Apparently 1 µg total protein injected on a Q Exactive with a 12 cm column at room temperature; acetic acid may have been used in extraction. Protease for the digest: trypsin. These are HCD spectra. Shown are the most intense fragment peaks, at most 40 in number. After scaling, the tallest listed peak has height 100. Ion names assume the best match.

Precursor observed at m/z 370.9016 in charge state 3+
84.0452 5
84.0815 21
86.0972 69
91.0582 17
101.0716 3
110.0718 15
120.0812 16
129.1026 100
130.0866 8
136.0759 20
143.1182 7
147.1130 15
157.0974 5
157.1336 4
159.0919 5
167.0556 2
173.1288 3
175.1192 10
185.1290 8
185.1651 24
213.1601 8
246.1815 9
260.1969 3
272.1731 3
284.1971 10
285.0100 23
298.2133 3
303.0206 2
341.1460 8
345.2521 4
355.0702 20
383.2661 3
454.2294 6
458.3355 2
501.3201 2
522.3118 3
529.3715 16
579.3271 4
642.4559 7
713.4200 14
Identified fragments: 129.1026 = a2, 86.0972 = Imm-L/I, 84.0815 = Imm-K-NH3, 147.1130 = y1, 713.4200 = y6, 130.0866 = y1-NH3, 341.1460 = int PDQ, 454.2294 = int PDQL, 84.0452 = Imm-Q-NH3, 157.0974 = b2, 101.0716 = Imm-Q, 260.1969 = y2
What it could be: {"GVIKPDQLIK": "strong"}
PTMs: none
Chemical formula: C51H91N13O14
Theoretical neutral mass: 1109.6808 Da
Precursor error: +1.9 ppm
Explained intensity: 51%
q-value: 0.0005
Observed mass: 1109.683 Da
Probable co-eluting peptide: VLAIVVK (2+), giving 213.1601 = b2, 246.1815 = y2, 284.1971 = b3, 345.2521 = y3, 458.3355 = y4, 529.3715 = y5, 642.4559 = y6